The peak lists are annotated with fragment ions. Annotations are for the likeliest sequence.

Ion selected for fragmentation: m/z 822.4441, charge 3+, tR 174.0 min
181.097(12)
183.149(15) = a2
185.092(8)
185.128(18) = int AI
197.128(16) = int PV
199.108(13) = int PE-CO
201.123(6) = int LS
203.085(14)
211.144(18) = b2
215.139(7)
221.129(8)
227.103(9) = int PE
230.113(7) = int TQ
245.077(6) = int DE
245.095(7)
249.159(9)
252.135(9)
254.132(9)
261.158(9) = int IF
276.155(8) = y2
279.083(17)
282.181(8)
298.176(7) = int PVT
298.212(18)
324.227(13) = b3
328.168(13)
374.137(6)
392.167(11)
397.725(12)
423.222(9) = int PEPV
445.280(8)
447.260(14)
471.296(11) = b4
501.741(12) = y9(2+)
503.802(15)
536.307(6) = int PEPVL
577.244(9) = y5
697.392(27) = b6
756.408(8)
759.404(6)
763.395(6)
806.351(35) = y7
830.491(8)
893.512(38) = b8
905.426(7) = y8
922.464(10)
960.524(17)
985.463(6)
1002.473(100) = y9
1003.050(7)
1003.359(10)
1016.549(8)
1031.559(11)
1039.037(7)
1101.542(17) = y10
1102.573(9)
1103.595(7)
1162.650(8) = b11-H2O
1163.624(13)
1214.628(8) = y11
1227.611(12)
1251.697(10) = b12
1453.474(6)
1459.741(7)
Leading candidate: PIIFPEPVLSSAIVPVTQGDEEK
Confidence: 99%
Chemical formula: C113H181N25O36
Explained intensity: 55%
Bonds covered: 12 of 22
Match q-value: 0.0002
Protein match: Elongation factor G (fusA-2, Q8KG26)
Position in protein: 398-420
Species: Chlorobaculum tepidum
Order not fixed by the main ion series: P1-I2, P5-E6, P7-V8, L9-A12, T17-Q18, G19-E21, E22-K23

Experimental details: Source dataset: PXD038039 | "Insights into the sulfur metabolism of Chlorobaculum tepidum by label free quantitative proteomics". Origin (species): Chlorobaculum tepidum TLS. The proteins were cleaved with trypsin. Precursors were fragmented using HCD.